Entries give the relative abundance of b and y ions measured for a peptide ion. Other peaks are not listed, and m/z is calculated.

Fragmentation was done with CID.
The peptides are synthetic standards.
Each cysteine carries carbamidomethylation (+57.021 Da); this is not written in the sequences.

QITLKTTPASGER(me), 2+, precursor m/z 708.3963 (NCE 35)
#1 242.150;8 [b2]
#2 318.177;2 [y2]
#3 343.198;11 [b3]
#4 366.188;2 [y7^2]
#5 375.199;4 [y3]
#6 393.740;4 [b7^2]
#7 456.282;6 [b4]
#8 462.231;6 [y4]
#9 477.785;2 [b9^2]
#10 480.759;15 [y9^2]
#11 533.268;5 [y5]
#12 537.301;7 [y10^2]
#13 549.811;2 [b11^2]
#14 584.377;5 [b5]
#15 587.825;33 [y11^2]
#16 630.321;50 [y6]
#17 644.367;35 [y12^2]
#18 685.424;17 [b6]
#19 731.368;34 [y7]
#20 786.472;10 [b7]
#21 832.416;100 [y8]
#22 954.562;5 [b9]
#23 960.511;39 [y9]
#24 1073.595;12 [y10]
#25 1098.615;1 [b11]
#26 1174.643;15 [y11]
#27 1227.658;6 [b12]
#28 1287.727;1 [y12]

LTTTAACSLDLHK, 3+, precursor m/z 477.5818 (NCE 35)
#1 215.139;9 [b2]
#2 507.755;4 [y9^2]
#3 558.279;7 [y10^2]
#4 608.803;100 [y11^2]
#5 659.327;16 [y12^2]

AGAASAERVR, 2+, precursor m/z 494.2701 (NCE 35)
#1 175.119;41 [y1]
#2 200.103;32 [b3]
#3 271.140;12 [b4]
#4 274.187;28 [y2]
#5 315.688;22 [y5^2]
#6 357.680;6 [b8^2]
#7 358.172;8 [b5]
#8 359.204;25 [y6^2]
#9 394.722;36 [y7^2]
#10 407.214;1 [b9^2]
#11 429.209;10 [b6]
#12 430.288;100 [y3]
#13 458.752;31 [y9^2]
#14 558.252;10 [b7]
#15 559.331;16 [y4]
#16 630.368;18 [y5]
#17 714.353;44 [b8]
#18 717.400;27 [y6]
#19 788.437;8 [y7]
#20 813.421;58 [b9]
#21 859.474;2 [y8]